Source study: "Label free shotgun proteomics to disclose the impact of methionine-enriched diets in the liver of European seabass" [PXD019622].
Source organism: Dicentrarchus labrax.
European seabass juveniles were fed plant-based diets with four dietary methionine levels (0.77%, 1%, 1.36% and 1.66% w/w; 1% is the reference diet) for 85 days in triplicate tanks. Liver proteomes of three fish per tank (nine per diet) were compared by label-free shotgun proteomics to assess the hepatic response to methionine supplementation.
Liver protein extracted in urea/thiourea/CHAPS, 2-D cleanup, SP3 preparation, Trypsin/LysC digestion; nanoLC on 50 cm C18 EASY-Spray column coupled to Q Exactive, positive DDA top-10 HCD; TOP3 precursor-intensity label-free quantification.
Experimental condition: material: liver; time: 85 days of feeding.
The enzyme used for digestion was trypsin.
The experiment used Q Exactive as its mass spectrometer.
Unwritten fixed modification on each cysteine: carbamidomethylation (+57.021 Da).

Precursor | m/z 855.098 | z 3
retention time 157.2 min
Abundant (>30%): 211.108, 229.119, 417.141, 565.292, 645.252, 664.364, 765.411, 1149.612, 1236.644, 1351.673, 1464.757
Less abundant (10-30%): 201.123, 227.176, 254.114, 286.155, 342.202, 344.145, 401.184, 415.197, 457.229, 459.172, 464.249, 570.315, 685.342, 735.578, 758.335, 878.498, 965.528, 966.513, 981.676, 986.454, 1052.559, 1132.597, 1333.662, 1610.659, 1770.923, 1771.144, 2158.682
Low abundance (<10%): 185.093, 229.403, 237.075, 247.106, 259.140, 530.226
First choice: [Acetyl]-SVWDDLDLLLDSPSSLTVTSTTR
Conf.: firm
Alternatives: none close
Mods: acetylation on the N-terminus
Formula: C111H179N27O42
Theoretical neutral mass: 2562.2701 Da
Explained intensity: 86%
Backbone bonds with an ion: 17 of 22
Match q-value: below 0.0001
Measured neutral mass: 2562.272 Da
Order taken from the database: S1-V2, D7-L8, S20-R23
Assignments: internal SP (185.093), a2 (201.123), b2-H2O (211.108), internal LL (227.176), b2 (229.119), y2-NH3 (259.140), internal VW (286.155), internal LDL (342.202), internal DDL (344.145), internal VWD (401.184), b3 (415.197), internal WDD (417.141), internal DLDL (457.229), internal DDLD (459.172), y4 (464.249), b4 (530.226), y5 (565.292), b5 (645.252), y6 (664.364), b6 (758.335), y7 (765.411), y8 (878.498), y9 (965.528), b8 (986.454), y10 (1052.559), y11-NH3 (1132.597), y11 (1149.612), y12 (1236.644), y13-H2O (1333.662), y13 (1351.673), y14 (1464.757)